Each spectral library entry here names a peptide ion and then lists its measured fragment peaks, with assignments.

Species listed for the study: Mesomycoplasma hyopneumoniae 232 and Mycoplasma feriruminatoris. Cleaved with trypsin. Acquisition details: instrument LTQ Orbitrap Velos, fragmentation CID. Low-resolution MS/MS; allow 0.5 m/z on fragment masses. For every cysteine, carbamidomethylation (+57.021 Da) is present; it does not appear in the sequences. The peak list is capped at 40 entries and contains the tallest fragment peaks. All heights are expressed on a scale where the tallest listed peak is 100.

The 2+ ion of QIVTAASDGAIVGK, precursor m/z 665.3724
196.15	6.3
204.08	8.6 = y2
214.11	6.6 = a2
224.10	6.6 = b2-H2O
242.11	7.6 = b2
303.17	15.8 = y3
323.17	9.0 = b3-H2O
341.21	7.2 = b3
407.23	21.1
416.30	8.0 = y4
425.23	11.0 = b4-NH3
477.32	8.4
478.28	35.0
495.30	16.3 = b5-H2O
496.26	16.2
544.37	27.9 = y6
545.37	5.7 = y6 isotope
566.40	12.8 = b6-H2O
567.36	15.6 = b6-NH3
584.25	6.5 = b6
732.63	6.9
746.43	74.7 = y8
747.44	14.9 = y8 isotope
768.40	12.2 = b8-H2O
817.48	100.0 = y9
818.49	28.4 = y9 isotope
888.51	43.9 = y10
889.50	8.1 = y10 isotope
896.48	8.6 = b10-H2O
897.41	9.1 = b10-NH3
989.56	56.2 = y11
990.57	12.6 = y11 isotope
1009.54	13.3 = b11-H2O
1010.55	8.8
1027.63	6.7 = b11
1088.63	60.4 = y12
1089.61	15.2 = y12 isotope
1108.63	17.3 = b12-H2O
1109.57	10.4
1126.66	11.5 = b12
Posterior probability: 99%

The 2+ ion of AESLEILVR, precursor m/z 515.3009
155.09	3.7
173.10	9.7 = a2
175.04	8.5 = y1
201.01	21.3 = b2
270.02	7.6 = b3-H2O
274.14	25.0 = y2
283.06	3.1
288.10	8.7 = b3
312.15	7.5
355.13	7.1
373.12	3.8 = a4
383.13	16.5 = b4-H2O
387.24	34.6 = y3
388.23	2.9 = y3 isotope
401.15	5.7 = b4
406.29	51.8 = y7-H2O²⁺
415.34	7.0 = y7²⁺
425.20	3.6
455.58	2.8
479.55	4.1
484.57	14.1
485.23	2.9
488.43	4.2
530.22	6.2 = b5
625.32	8.4 = b6-H2O
629.39	70.4 = y5
630.42	7.0 = y5 isotope
643.22	13.1 = b6
652.30	7.4
717.15	7.4
718.39	6.7
738.38	5.4 = b7-H2O
742.45	25.5 = y6
756.35	17.3 = b7
757.35	2.9 = b7 isotope
811.51	6.2 = y7-H2O
829.48	100.0 = y7
830.48	10.6 = y7 isotope
837.49	5.6 = b8-H2O
855.43	8.3 = b8
Posterior probability: 99%